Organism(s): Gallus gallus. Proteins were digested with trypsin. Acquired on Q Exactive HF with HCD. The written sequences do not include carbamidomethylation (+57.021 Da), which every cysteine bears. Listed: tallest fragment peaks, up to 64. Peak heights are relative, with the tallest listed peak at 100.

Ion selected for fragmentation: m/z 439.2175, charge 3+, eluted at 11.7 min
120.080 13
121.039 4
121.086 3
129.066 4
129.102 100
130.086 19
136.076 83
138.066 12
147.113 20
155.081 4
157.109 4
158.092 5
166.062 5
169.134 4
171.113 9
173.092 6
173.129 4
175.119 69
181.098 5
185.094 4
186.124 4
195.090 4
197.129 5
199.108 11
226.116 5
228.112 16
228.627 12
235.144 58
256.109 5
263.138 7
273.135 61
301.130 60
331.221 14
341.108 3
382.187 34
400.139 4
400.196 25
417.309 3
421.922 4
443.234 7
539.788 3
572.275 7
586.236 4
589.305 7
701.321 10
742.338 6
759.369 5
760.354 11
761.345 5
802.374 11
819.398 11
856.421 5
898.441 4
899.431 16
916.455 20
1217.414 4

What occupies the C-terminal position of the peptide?
Residue: arginine (R).

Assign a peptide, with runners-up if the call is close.
1. HYVPTEEERR: very high, 99%

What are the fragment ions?
136.08 imm(Y), 157.11 y1-H2O, 158.09 y1-NH3, 169.13 VP-CO internal, 171.11 PT-CO internal, 175.12 y1, 181.10 PT-H2O internal, 197.13 VP internal, 199.11 PT internal, 235.14 YV-CO internal, 263.14 YV internal, 273.14 a2, 301.13 b2, 331.22 y2, 382.19 b3-H2O, 400.20 b3, 443.23 y3-NH3, 572.28 y4-NH3, 586.24 PTEEE internal, 589.31 y4, 701.32 y5-NH3, 742.34 PTEEER internal, 802.37 y6-NH3, 819.40 y6, 898.44 y7-H2O, 899.43 y7-NH3, 916.46 y7

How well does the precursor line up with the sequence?
Theoretical m/z 439.2178; mass error -0.8 ppm.

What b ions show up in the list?
b2 and b3.